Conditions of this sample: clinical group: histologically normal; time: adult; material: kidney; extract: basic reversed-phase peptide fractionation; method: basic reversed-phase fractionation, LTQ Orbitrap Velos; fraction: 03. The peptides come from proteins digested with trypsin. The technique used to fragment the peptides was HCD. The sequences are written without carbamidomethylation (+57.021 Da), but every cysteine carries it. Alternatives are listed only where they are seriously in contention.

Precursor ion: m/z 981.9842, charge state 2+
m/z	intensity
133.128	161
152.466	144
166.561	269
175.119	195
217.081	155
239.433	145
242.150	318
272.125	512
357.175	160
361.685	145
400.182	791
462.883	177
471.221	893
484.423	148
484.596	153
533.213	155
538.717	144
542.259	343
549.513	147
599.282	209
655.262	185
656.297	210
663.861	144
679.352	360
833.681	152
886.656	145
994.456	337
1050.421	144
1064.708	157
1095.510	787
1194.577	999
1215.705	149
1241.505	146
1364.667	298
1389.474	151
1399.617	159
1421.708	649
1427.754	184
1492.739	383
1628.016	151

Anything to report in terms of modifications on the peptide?
The answer is yes: carbamylation on the N-terminus.

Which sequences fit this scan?
(+43.01)-DIQAAGGIVTAEDLNNYR, 99%

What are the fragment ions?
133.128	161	?
152.466	144	?
166.561	269	?
175.119	195	y(1)
217.081	155	?
239.433	145	?
242.150	318	int IQ
272.125	512	b(2)
357.175	160	?
361.685	145	?
400.182	791	b(3)
462.883	177	?
471.221	893	b(4)
484.423	148	?
484.596	153	?
533.213	155	?
538.717	144	?
542.259	343	b(5)
549.513	147	?
599.282	209	b(6)
655.262	185	?
656.297	210	b(7)
663.861	144	?
679.352	360	y(5)
833.681	152	?
886.656	145	?
994.456	337	y(8)
1050.421	144	?
1064.708	157	?
1095.510	787	y(9)
1194.577	999	y(10)
1215.705	149	?
1241.505	146	?
1364.667	298	y(12)
1389.474	151	?
1399.617	159	?
1421.708	649	y(13)
1427.754	184	?
1492.739	383	y(14)
1628.016	151	?